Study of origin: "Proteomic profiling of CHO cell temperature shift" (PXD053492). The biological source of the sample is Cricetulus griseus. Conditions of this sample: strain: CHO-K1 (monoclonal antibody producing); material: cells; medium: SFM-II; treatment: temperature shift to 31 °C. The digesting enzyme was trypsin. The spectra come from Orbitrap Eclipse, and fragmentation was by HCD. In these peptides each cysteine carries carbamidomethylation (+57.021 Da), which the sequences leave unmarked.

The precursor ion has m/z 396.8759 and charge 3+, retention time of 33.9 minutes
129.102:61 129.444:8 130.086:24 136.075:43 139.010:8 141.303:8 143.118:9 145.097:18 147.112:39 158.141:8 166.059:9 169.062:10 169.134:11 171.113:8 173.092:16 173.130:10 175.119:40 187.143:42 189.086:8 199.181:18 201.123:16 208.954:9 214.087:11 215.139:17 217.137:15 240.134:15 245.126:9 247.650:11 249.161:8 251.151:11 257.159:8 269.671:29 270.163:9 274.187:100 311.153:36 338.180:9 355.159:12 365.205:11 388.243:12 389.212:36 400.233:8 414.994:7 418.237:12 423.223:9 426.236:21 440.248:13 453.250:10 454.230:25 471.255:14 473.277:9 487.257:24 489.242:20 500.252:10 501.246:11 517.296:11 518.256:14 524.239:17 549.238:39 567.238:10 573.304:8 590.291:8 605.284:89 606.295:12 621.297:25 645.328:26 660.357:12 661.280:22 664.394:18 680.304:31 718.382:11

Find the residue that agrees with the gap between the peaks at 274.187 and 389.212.
Taking the difference yields 115.025, in agreement with aspartate (D), residue mass 115.027.

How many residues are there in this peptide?
10 residues.

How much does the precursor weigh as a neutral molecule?
1187.606 Da, calculated as (m/z − 1.00728) × 3.

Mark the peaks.
175.119 y1, 274.187 y2, 389.212 y3, 518.256 y4, 605.284 y5, 718.382 y6, 257.159 b2, 471.255 b4, 500.252 y4-18, 240.134 b2-17, 355.159 b3-17, 453.250 b4-18, 454.230 b4-17

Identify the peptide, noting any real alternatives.
  QKDVLSEDVR (confidence 99%)

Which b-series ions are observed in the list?
b2 and b4.

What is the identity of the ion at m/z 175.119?
m/z 175.119 = y1; the last residue (R), charge 1+.

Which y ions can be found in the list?
y1, y2, y3, y4, y5 and y6.